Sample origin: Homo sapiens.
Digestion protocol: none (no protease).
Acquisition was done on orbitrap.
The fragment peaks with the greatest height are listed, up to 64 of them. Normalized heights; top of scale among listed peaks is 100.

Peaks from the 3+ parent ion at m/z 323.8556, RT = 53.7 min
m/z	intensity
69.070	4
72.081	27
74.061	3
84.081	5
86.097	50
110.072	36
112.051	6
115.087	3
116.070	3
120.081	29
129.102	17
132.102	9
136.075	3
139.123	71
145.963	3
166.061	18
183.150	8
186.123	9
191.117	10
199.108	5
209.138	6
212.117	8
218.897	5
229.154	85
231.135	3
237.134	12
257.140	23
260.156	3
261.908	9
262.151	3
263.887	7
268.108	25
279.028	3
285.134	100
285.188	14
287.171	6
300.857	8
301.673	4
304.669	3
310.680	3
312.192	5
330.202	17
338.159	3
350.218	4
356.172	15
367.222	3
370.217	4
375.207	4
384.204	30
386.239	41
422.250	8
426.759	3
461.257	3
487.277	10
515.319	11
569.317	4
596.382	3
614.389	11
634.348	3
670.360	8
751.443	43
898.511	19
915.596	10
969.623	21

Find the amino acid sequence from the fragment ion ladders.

A precursor at m/z 323.8556 with charge 3+ means a neutral mass of 968.545 Da.

y ladder, starting at 19.018 for water plus a proton, read from the C-terminus:
y1 132.102: +113.084 = L/I
y2 229.154: +97.052 = P
y3 330.202: +101.048 = T
y5 515.319: +185.117 = a gap that may be G + K (this step gives no order)
y6 614.389: +99.070 = V
y7 751.443: +137.054 = H
y8 898.511: +147.068 = F
Delta mass, final y ion to intact peptide (MH+): 71.04 = A

The steps fix AFHV[185.117]TPL, where a mass stands for residues that they leave open. Leu and Ile weigh the same, so both are written L.

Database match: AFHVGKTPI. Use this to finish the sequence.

GK accounts for the 185.117 gap (calc. 185.116).
The whole peptide comes to 968.544 Da, against 968.545 measured.

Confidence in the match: very high
Ions assigned: y1 at 132.102; y2 at 229.154; y3 at 330.202; y5 at 515.319; y6 at 614.389; y7 at 751.443; y8 at 898.511; b3 at 356.172; y3-H2O at 312.192; y6-H2O at 596.382; y7-H2O 2+ at 367.222; b3-H2O at 338.159; a2 at 191.117; internal GK at 186.123; internal TP at 199.108; internal HV-CO at 209.138; internal HV at 237.134; internal FH-CO at 257.140; internal FH at 285.134; internal GKT at 287.171; internal FHV at 384.204; internal VGKT at 386.239; internal HVGK at 422.250; Imm-V at 72.081; Imm-T at 74.061; Imm-K-NH3 at 84.081; Imm-L/I at 86.097; Imm-H at 110.072; Imm-F at 120.081